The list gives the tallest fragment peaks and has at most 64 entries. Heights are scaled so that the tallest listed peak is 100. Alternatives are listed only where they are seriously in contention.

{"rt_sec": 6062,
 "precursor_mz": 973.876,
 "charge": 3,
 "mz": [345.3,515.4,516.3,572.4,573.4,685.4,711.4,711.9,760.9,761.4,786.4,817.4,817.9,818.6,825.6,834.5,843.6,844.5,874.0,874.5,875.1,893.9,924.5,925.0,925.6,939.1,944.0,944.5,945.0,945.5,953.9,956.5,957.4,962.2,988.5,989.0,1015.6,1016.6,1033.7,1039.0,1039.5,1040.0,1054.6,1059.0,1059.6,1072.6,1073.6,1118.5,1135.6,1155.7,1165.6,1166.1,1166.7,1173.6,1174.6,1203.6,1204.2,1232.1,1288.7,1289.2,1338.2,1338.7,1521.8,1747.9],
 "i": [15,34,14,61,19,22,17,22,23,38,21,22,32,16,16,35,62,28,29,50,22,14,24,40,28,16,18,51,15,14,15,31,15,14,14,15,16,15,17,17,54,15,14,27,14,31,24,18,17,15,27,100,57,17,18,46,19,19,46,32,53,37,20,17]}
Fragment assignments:
y3 +VAR 345.3
y5 +GL 515.4
y6 +G 572.4
y7 +L 685.4
y8 +T 786.4
y9 +G 843.6
y10 +T 944.5
y11 +A 1015.6
y12 +G 1072.6
y13 +T 1173.6
b5 834.5
b7 +PG 988.5
b8 +F 1135.6
b12 2+ 711.4
b13 2+ +V 760.9
b14 2+ +L 817.9
b15 2+ +I 874.0
b16 2+ +T 925.0
b18 2+ +GA 989.0
b19 2+ +T 1039.5
b23 2+ 1203.6
b24 2+ +G 1232.1
b25 2+ +L 1288.7
b26 2+ +V 1338.2
y9-H2O 825.6
y12-H2O 1054.6
y13-H2O 1155.7
b17-H2O 2+ 944.0
y25 2+ or b22-H2O 2+ 1165.6
b9-H2O or b22 2+ 1174.6
y5 13C 516.3
y6 13C 573.4
y9 13C 844.5
y12 13C 1073.6
Candidate: [TMTpro]-SVVDEPGFGTGAVLITGATGTLGGLVAR
Confidence in the match: 99%
Mods: a TMTpro tag on the N-terminus
Calculated mass: 2918.6038 Da
Bonds covered: 18 of 27
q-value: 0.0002
Protein match: Malonyl CoA-acyl carrier protein transacylase (KY5_7336, A0A291QLK1)
Protein's organism: Streptomyces formicae
Order taken from the database: S1-E5, P6-G7, G9-A12, A27-R28

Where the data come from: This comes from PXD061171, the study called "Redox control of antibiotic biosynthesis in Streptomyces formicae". The material is from Streptomyces formicae. Sample conditions: material: whole-cell biomass; medium: SFM agar; time: 5 days growth. Proteins were digested with trypsin. Instrument: Orbitrap Eclipse; fragmentation: CID. Fragment tolerance: 0.5 m/z.